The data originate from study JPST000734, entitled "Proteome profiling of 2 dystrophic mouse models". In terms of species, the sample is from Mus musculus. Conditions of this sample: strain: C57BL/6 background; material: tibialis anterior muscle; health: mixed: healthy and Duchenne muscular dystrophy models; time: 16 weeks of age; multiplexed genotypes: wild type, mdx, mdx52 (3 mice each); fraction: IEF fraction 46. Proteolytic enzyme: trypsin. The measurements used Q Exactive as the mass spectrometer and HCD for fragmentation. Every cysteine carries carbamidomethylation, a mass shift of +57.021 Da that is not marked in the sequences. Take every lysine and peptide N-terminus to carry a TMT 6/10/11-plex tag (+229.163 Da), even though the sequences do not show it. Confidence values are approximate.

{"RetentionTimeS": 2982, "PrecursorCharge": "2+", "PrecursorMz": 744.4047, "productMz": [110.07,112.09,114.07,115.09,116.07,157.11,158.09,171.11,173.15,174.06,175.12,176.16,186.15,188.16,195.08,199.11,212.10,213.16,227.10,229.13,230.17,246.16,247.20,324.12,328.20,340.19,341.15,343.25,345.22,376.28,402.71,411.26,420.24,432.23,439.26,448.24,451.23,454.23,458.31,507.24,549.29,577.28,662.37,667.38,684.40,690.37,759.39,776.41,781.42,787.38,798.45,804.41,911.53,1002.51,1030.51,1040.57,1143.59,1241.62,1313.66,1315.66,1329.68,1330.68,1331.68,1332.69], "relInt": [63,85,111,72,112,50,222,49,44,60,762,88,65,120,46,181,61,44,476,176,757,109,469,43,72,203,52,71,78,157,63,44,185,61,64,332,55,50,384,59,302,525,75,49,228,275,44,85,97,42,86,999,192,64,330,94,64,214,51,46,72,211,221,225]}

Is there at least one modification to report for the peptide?
Yes, as follows: dioxidation on W1.

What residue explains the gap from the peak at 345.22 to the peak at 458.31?
A difference of 113.09 is observed; it matches leucine or isoleucine (L/I), residue mass 113.08.

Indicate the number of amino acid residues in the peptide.
The peptide has 10 residues.

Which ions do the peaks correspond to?
112.09 immonium R-NH3, 157.11 y1-H2O, 158.09 y1-NH3, 171.11 internal VA, 175.12 y1, 199.11 internal PE-CO, 212.10 internal NP, 213.16 internal IV, 227.10 internal PE, 229.13 y2-NH3, 230.17 whole tag, 246.16 y2, 328.20 y3-NH3, 340.19 internal PEI, 341.15 internal NPE, 345.22 y3, 420.24 a1, 439.26 internal PEIV, 448.24 b1, 454.23 internal ELNP, 458.31 y4, 549.29 a2, 577.28 b2, 662.37 a3, 667.38 y6-NH3, 684.40 y6, 690.37 b3, 776.41 a4, 781.42 y7-NH3, 787.38 b4-NH3, 798.45 y7, 804.41 b4, 911.53 y8, 1002.51 a6, 1030.51 b6, 1040.57 y9, 1143.59 b7

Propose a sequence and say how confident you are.
W[Dioxidation]ELNPEIVAR 90%